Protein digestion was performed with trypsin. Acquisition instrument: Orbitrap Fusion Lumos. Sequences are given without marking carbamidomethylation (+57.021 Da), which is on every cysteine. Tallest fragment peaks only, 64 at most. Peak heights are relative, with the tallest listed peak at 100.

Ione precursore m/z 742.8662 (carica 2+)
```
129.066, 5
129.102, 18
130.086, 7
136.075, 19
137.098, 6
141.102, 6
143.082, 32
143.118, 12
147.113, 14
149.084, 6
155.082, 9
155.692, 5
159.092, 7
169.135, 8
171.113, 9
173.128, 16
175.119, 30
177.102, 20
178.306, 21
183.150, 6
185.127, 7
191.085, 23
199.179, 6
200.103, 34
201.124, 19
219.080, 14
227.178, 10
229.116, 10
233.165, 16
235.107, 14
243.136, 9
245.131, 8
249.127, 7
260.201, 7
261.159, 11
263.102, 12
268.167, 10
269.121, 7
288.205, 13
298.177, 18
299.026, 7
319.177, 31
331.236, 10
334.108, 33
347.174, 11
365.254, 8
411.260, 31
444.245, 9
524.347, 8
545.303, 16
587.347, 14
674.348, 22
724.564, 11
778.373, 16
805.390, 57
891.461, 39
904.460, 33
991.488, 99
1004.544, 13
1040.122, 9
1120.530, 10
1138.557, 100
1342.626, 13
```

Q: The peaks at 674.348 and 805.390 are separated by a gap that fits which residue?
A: It works out to 131.042, which fits methionine (M) (residue mass 131.040).

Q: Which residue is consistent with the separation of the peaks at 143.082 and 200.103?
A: Subtraction gives 57.021, which matches the residue mass of glycine (G) (57.021).

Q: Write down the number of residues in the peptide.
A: 13 residues.

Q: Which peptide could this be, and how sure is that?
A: AAGFFSVMEQELR - very high

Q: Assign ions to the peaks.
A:
* 129.066 = int. AG
* 143.082 = b_2
* 175.119 = y_1
* 200.103 = b_3
* 235.107 = int. FS
* 243.136 = int. EL
* 288.205 = y_2
* 319.177 = a_4
* 347.174 = b_4
* 545.303 = y_4
* 674.348 = y_5
* 805.390 = y_6
* 904.460 = y_7
* 991.488 = y_8
* 1138.557 = y_9

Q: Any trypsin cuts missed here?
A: None.

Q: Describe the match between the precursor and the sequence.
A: The m/z should be 742.8638 in theory, so the error is +3.3 ppm.